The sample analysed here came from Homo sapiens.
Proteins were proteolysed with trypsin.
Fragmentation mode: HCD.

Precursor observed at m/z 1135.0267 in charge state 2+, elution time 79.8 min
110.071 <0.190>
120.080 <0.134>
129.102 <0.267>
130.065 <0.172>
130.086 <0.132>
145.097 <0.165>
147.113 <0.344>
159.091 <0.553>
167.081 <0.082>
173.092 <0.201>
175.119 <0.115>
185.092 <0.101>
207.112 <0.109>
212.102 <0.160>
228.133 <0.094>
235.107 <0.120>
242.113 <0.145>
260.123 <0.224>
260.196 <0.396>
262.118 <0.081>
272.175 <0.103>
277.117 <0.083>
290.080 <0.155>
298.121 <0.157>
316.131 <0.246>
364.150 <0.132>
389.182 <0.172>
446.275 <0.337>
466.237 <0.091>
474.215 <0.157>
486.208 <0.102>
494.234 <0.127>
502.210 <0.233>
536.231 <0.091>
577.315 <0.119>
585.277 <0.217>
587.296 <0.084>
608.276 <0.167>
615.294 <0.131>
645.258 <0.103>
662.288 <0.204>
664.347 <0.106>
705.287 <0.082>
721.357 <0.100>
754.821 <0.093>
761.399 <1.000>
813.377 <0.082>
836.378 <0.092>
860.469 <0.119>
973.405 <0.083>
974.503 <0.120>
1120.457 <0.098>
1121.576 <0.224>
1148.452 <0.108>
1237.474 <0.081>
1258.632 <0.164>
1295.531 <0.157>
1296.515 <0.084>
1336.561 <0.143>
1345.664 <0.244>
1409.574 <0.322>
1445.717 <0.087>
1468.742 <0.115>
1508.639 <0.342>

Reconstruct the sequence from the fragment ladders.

Precursor neutral mass is 2268.039 Da (m/z 1135.0267, charge state 2+).

y series, C-terminal end first, starting from the mass of water plus a proton (19.018):
y1 147.113: +128.095 = K
y2 260.196: +113.083 = L/I
y3 446.275: +186.079 = W
y4 577.315: +131.040 = M
y5 664.347: +87.032 = S
y6 761.399: +97.052 = P
y7 860.469: +99.070 = V
y8 974.503: +114.034 = N
y9 1121.576: +147.073 = F
y10 1258.632: +137.056 = H
y11 1345.664: +87.032 = S
MH+ minus the last y ion: 923.38 = an unresolved gap

b ions: N-terminus first, starting mass one proton (1.007):
b2 173.092: +172.085 = tentatively A + T, order unknown
b3 260.123: +87.031 = S
b5 536.231: +276.108 = tentatively E + F, order unknown
b(n) 1148.452: +612.221 = an unresolved gap
b(n) 1295.531: +147.079 = F
b(n) 1409.574: +114.043 = N
b(n) 1508.639: +99.065 = V

Across the two ladders, b 536.231 to the complement of y 1345.664: 388.16 = an unresolved gap

These steps get as far as [gap 172.085]S[gap 276.108][gap 388.16]SHFNVPSMWLK, leaving the gaps open. Any L could be I.

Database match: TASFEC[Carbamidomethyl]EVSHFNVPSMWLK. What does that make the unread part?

TA accounts for the 172.085 gap (calc. 172.085).
FE accounts for the 276.108 gap (calc. 276.111).
C[Carbamidomethyl]EV accounts for the 388.16 gap (calc. 388.142).
Peptide mass: 2268.034 Da (calculated).

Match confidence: very strong
Annotation: 761.399 -> y6, 159.091 -> imm. W, 260.196 -> y2, 147.113 -> y1, 1508.639 -> b13, 446.275 -> y3, 1409.574 -> b12, 129.102 -> y1-H2O, 316.131 -> internal-PSM, 1345.664 -> y11, 502.210 -> internal-PSMW, 260.123 -> b3, 1121.576 -> y9, 173.092 -> b2, 110.071 -> imm. H, 389.182 -> b4-H2O, 145.097 -> a2, 1258.632 -> y10, 298.121 -> internal-PSM-H2O, 1295.531 -> b11, 290.080 -> internal-EC[Carbamidomethyl], 242.113 -> b3-H2O, 120.080 -> imm. F, 130.086 -> y1-NH3, 364.150 -> internal-SFE, 615.294 -> internal-PSMWL, 974.503 -> y8, 235.107 -> internal-SF, 577.315 -> y4, 860.469 -> y7, 207.112 -> internal-SF-CO, 1148.452 -> b10, 664.347 -> y5, 486.208 -> internal-SHFN, 185.092 -> internal-PS, 754.821 -> b13^2, 536.231 -> b5, 277.117 -> internal-FE, 167.081 -> internal-PS-H2O, 705.287 -> b12^2, 262.118 -> internal-FN